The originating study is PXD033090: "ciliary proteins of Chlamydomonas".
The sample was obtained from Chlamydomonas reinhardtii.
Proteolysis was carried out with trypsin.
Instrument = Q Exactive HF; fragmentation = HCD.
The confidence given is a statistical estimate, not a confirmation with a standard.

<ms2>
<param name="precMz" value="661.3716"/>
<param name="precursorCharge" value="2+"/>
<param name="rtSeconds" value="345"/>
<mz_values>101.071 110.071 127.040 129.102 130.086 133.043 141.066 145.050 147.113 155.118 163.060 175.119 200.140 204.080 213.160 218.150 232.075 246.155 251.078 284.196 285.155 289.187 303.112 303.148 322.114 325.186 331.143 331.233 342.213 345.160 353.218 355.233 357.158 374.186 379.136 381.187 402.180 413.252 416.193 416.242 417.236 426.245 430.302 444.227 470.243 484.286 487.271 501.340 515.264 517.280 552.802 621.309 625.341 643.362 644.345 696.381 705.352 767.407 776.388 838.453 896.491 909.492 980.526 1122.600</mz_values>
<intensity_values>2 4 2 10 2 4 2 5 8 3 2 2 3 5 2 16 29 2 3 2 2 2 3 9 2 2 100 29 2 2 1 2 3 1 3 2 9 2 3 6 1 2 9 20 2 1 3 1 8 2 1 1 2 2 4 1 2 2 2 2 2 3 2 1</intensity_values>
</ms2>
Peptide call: KAAAAAAAAGAAHAAK
Confidence: 99%
Bonds covered: 10 of 15 | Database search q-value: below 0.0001 | Source protein: Uncharacterized protein (CHLRE_12g536550v5, A8IVI0) | Location: 229-244 | Species: Chlamydomonas reinhardtii | Neutral mass: 1320.729 Da | Order not fixed by the main ion series: K1-A2, G10-A12
Explained peaks: y2 218.150, y1-H2O 129.102, y1 147.113, imm(H) 110.071, b2 200.140, y11 909.492, b4-NH3 325.186, y10 838.453, b4 342.213, b13++ 517.280, b12 896.491, b5 413.252, y12 980.526, y1-NH3 130.086, y4 426.245, y3 289.187, y7 625.341, b14++ 552.802, y14 1122.600, y8 696.381, b6 484.286